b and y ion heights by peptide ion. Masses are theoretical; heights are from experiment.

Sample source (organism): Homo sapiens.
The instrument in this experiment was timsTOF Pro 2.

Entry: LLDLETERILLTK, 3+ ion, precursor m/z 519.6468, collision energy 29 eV
[248.160,42.0] "y2";
[361.245,25.0] "y3";
[474.329,26.2] "y4";
[487.306,34.2] "y8²⁺";
[551.827,42.0] "y9²⁺";
[587.413,18.8] "y5";
[608.369,77.1] "y10²⁺";
[665.882,100.0] "y11²⁺";
[722.424,58.1] "y12²⁺";
[743.514,17.9] "y6";
[814.419,35.4] "b7";
[970.520,6.5] "b8";
[973.604,3.3] "y8";
[1083.604,27.1] "b9";
[1102.647,41.4] "y9";
[1196.688,15.5] "b10";
[1330.758,25.9] "y11"

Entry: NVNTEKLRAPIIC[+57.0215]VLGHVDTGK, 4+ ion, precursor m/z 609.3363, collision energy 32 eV
[204.134,88.3] "y2";
[305.182,54.8] "y3";
[328.162,43.7] "b3";
[328.672,66.0] "y6²⁺";
[357.182,27.4] "y7²⁺";
[400.219,57.4] "b7²⁺";
[413.725,46.7] "y8²⁺";
[420.209,24.4] "y4";
[429.209,42.7] "b4";
[478.270,64.0] "b8²⁺";
[513.788,52.3] "b9²⁺";
[519.277,90.3] "y5";
[543.274,74.1] "y10²⁺";
[599.816,63.4] "y11²⁺";
[618.857,44.2] "b11²⁺";
[656.336,62.5] "y6";
[656.358,39.1] "y12²⁺";
[675.399,54.3] "b12²⁺";
[704.884,41.1] "y13²⁺";
[713.358,100.0] "y7";
[740.403,18.3] "y14²⁺";
[755.414,69.5] "b13²⁺";
[799.431,78.7] "b7";
[804.948,44.2] "b14²⁺";
[826.442,91.9] "y8";
[874.996,45.7] "y16²⁺";
[890.001,47.7] "b16²⁺";
[925.510,60.9] "y9";
[939.043,60.4] "y17²⁺";
[1026.569,37.1] "b9";
[1085.541,38.6] "y10";
[1123.622,25.4] "b10";
[1198.625,34.5] "y11";
[1236.706,34.0] "b11"

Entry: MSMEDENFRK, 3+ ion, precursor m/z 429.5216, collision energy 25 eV
[450.282,59.3] "y3";
[469.222,62.3] "y7²⁺";
[534.743,55.4] "y8²⁺";
[564.325,95.6] "y4";
[578.259,100.0] "y9²⁺";
[693.368,36.8] "y5";
[808.395,36.3] "y6";
[937.437,66.7] "y7";
[1068.478,39.7] "y8"

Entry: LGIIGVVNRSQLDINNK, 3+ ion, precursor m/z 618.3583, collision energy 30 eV
[284.197,71.7] "b3";
[375.199,43.9] "y3";
[397.281,36.7] "b4";
[422.730,54.4] "y7²⁺";
[650.852,64.5] "y11²⁺";
[683.396,51.7] "b13²⁺";
[716.394,29.4] "y6";
[728.897,67.8] "y13²⁺";
[785.439,100.0] "y14²⁺";
[841.981,76.1] "y15²⁺";
[870.492,56.7] "y16²⁺"

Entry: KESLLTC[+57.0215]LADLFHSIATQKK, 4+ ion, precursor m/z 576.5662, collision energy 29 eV
[336.700,60.6] "b6²⁺";
[388.237,37.5] "y7²⁺";
[403.266,43.4] "y3";
[416.715,52.5] "b7²⁺";
[458.261,17.2] "b4";
[530.301,66.5] "y9²⁺";
[571.345,25.8] "b5";
[586.843,41.2] "y10²⁺";
[644.356,50.2] "y11²⁺";
[672.393,57.0] "b6";
[679.875,54.7] "y12²⁺";
[688.435,47.1] "y6";
[736.417,100.0] "y13²⁺";
[775.467,38.5] "y7";
[816.432,51.6] "y14²⁺";
[832.423,16.7] "b7";
[866.956,33.5] "y15²⁺";
[912.526,33.0] "y8";
[945.507,23.1] "b8";
[1059.595,21.7] "y9";
[1172.679,25.8] "y10"

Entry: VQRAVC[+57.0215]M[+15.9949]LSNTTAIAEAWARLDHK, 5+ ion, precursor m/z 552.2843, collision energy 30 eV
[284.172,66.5] "y2";
[370.214,17.6] "y6²⁺";
[384.235,40.1] "b3";
[431.207,64.8] "b7²⁺";
[455.272,59.3] "b4";
[487.749,6.0] "b8²⁺";
[498.772,53.3] "y8²⁺";
[512.283,56.6] "y4";
[531.265,72.5] "b9²⁺";
[554.341,74.2] "b5";
[563.294,100.0] "y9²⁺";
[598.812,52.2] "y10²⁺";
[638.810,48.3] "b11²⁺";
[655.354,5.5] "y11²⁺";
[668.384,26.4] "y5";
[690.873,64.3] "y12²⁺";
[714.372,70.9] "b6";
[739.421,7.1] "y6";
[741.397,6.0] "y13²⁺";
[861.407,18.7] "b7";
[925.500,53.3] "y7";
[974.491,27.5] "b8";
[996.537,43.4] "y8";
[1045.511,45.0] "b19²⁺";
[1061.523,28.0] "b9";
[1125.580,26.9] "y9";
[1196.617,39.0] "y10"

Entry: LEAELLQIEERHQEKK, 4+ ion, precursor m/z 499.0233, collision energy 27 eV
[243.134,46.8] "b2";
[314.171,18.8] "b3";
[443.214,34.0] "b4";
[542.281,48.6] "y8²⁺";
[556.298,34.0] "b5";
[598.823,46.8] "y9²⁺";
[662.852,41.1] "y10²⁺";
[662.859,100.0] "b11²⁺";
[669.368,33.3] "y5";
[669.382,33.0] "b6";
[719.394,48.9] "y11²⁺";
[775.936,46.8] "y12²⁺";
[840.457,46.1] "y13²⁺";
[1083.554,16.7] "y8"

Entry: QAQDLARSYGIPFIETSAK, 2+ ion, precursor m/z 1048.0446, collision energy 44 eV
[406.230,100.0] "y4";
[443.188,93.8] "b4";
[535.272,8.0] "y5";
[1033.506,99.1] "b9";
[1090.528,42.8] "b10";
[1203.612,100.0] "b11"

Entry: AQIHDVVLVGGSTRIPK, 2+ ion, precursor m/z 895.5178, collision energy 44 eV
[450.246,98.9] "b4";
[565.273,80.7] "b5";
[664.341,90.3] "b6";
[763.410,39.8] "b7";
[815.473,83.9] "y8";
[876.494,97.9] "b8";
[914.542,65.6] "y9";
[975.562,59.1] "b9";
[1027.626,77.4] "y10";
[1032.584,96.8] "b10";
[1126.694,100.0] "y11";
[1225.763,58.1] "y12";
[1277.685,40.9] "b13";
[1340.790,11.8] "y13"

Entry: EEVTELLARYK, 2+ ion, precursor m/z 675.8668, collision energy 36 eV
[259.092,74.9] "b2";
[310.176,58.1] "y2";
[358.161,68.3] "b3";
[459.209,39.5] "b4";
[466.277,52.1] "y3";
[537.314,100.0] "y4";
[588.251,41.3] "b5";
[650.398,82.0] "y5";
[701.335,37.1] "b6";
[763.482,12.0] "y6";
[814.419,44.3] "b7";
[892.525,71.9] "y7";
[993.573,77.8] "y8";
[1041.557,83.8] "b9";
[1092.641,67.1] "y9";
[1221.684,61.7] "y10"

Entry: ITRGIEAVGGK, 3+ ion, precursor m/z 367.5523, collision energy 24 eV
[204.134,25.6] "y2";
[261.156,16.5] "y3";
[360.224,31.4] "y4";
[371.216,18.4] "b7²⁺";
[428.262,21.5] "b4";
[431.261,15.1] "y5";
[443.759,28.1] "y9²⁺";
[494.283,100.0] "y10²⁺";
[541.346,19.6] "b5";
[560.304,5.2] "y6";
[670.388,38.8] "b6";
[730.409,4.8] "y8";
[741.425,22.9] "b7"

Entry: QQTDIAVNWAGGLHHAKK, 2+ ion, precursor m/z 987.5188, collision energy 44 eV
[733.447,90.4] "y6";
[756.389,62.6] "b7";
[847.490,100.0] "y8";
[918.527,95.2] "y9";
[1218.649,56.6] "y11";
[1388.755,100.0] "y13"